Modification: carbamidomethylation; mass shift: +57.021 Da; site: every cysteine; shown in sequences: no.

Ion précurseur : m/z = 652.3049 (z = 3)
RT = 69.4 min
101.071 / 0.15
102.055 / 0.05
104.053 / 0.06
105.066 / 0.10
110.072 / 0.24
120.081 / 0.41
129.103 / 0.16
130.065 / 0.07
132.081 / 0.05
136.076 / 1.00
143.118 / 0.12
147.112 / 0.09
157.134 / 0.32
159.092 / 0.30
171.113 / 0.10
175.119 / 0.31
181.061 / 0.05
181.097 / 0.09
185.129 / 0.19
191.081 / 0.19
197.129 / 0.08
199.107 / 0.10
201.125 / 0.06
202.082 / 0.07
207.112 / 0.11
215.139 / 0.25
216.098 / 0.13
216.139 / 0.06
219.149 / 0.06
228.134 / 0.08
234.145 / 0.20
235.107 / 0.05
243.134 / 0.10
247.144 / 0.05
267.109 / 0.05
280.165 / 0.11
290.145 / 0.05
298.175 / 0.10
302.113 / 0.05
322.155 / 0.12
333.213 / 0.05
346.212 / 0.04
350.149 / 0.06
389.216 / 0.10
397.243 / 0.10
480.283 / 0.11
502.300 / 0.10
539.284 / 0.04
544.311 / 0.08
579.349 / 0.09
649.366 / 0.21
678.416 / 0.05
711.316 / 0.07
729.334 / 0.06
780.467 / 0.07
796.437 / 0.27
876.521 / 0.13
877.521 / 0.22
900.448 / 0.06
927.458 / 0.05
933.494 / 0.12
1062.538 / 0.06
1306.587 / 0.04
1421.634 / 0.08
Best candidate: IAYWDEDEHFFIVDR (50%) / LAYWDEDEHFFIVDR (50%)
Peaks accounted for (first sequence): {"E immonium": 102.055, "H immonium": 110.072, "F immonium": 120.081, "Y immonium": 136.076, "a2": 157.134, "W immonium": 159.092, "y1": 175.119, "b2": 185.129, "int. AY-28": 207.112, "int. AY": 235.107, "int. EH": 267.109, "y2": 290.145, "int. WD": 302.113, "int. YW-28": 322.155, "int. YW": 350.149, "y3": 389.216, "y4": 502.300, "y5": 649.366, "y11(2+)": 711.316, "y6": 796.437, "y7": 933.494, "y8": 1062.538, "y11": 1421.634}

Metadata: Proteins were subjected to digestion with trypsin. Instrument and fragmentation method: Q Exactive, HCD.